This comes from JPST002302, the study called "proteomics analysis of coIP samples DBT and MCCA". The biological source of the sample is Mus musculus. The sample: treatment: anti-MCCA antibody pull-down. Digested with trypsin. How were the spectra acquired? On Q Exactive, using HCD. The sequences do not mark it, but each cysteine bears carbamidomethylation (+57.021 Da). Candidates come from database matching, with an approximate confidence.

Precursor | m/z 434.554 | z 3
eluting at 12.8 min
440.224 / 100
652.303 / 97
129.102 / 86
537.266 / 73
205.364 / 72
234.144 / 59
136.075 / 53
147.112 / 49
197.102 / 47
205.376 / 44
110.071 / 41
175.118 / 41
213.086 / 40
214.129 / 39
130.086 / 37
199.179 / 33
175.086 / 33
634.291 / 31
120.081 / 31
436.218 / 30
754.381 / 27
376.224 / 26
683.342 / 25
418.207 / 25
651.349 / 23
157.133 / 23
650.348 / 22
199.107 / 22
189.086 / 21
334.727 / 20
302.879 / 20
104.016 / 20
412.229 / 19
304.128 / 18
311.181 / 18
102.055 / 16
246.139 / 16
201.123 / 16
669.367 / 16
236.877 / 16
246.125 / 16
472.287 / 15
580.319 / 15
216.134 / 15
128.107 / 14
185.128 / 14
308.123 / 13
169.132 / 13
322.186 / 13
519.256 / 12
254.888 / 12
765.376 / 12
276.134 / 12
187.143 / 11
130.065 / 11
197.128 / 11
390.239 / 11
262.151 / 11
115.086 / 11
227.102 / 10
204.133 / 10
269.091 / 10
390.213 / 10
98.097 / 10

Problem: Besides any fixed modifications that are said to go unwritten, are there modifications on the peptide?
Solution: Yes. The peptide carries the following: oxidation on W9.

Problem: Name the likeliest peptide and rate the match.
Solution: GRPEPDITW(+15.99)SK 90%

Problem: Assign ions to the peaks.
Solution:
- 440.224: b4
- 652.303: b6
- 129.102: y1-H2O
- 537.266: y4
- 234.144: y2
- 147.112: y1
- 197.102: b2-NH3
- 214.129: b2
- 130.086: y1-NH3
- 634.291: b6-H2O
- 436.218: y3
- 418.207: y3-H2O
- 650.348: y5
- 412.229: a4
- 311.181: b3
- 102.055: immonium E
- 216.134: y2-H2O
- 519.256: y4-H2O